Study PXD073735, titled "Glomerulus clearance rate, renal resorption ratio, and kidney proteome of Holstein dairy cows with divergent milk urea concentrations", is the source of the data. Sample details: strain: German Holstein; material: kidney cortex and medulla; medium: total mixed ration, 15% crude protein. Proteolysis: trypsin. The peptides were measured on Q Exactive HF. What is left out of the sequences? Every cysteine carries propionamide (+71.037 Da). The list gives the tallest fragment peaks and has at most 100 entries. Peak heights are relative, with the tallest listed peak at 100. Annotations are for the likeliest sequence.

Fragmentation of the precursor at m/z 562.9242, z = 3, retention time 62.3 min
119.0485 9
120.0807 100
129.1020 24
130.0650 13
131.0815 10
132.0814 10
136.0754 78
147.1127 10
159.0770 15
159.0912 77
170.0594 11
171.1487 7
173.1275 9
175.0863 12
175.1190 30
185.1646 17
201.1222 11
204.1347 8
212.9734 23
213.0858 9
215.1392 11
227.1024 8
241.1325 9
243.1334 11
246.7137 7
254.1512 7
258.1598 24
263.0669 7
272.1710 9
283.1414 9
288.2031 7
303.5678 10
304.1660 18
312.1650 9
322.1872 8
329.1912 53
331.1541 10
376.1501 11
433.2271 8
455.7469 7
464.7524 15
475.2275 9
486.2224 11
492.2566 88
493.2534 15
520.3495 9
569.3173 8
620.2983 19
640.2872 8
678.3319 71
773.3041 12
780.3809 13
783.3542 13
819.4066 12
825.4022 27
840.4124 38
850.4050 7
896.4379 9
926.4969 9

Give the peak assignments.
mz,ion
175.1190,y1
272.1710,y2
329.1912,y3
492.2566,y4
678.3319,y5
825.4022,y6
896.4379,y7
159.0770,b2
312.1650,y3-NH3
475.2275,y4-NH3
331.1541,y5-NH3++
254.1512,b3-H2O
773.3041,b7-H2O
131.0815,a2
173.1275,int. SL-CO
201.1222,int. SL
215.1392,int. LE-CO
243.1334,int. LE
263.0669,int. DM[+15.9949]
120.0807,Imm-F
136.0754,Imm-Y
159.0912,Imm-W

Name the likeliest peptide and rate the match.
ASLEQDM[+15.9949]AFWYGPR - almost certain

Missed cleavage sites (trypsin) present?
None present.

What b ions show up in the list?
b2.

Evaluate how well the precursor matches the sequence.
Computed m/z 562.9242, giving 0.0 ppm error.

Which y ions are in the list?
y1, y2, y3, y4, y5, y6 and y7.